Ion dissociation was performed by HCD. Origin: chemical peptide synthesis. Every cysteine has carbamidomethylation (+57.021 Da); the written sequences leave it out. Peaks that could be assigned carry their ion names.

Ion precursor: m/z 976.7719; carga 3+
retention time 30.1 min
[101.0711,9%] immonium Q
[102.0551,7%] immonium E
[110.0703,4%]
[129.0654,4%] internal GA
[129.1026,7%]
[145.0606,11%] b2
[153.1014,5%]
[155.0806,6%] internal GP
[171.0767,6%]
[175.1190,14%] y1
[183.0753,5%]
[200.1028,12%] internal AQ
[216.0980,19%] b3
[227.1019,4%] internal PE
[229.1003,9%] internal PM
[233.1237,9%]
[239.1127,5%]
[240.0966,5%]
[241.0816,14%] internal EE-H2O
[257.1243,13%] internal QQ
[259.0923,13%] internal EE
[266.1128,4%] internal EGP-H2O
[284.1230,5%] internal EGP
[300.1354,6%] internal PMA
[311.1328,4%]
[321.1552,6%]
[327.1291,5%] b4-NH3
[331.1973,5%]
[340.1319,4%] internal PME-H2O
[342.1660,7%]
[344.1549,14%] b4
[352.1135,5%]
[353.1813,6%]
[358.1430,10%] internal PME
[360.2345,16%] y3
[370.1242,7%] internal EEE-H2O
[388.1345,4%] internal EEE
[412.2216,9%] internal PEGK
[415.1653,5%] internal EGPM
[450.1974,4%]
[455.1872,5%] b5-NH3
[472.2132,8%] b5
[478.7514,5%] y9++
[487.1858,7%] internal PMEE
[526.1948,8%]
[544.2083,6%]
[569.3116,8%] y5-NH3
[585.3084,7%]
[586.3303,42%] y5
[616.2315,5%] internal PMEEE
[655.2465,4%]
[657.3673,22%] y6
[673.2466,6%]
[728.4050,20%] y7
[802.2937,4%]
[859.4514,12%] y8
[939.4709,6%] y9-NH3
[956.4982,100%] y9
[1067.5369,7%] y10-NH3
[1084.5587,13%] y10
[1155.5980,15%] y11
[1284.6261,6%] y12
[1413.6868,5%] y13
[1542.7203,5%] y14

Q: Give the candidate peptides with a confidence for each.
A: SGAQQLEEEGPMEEEEAQPMAAPEGKR
Estimated confidence: high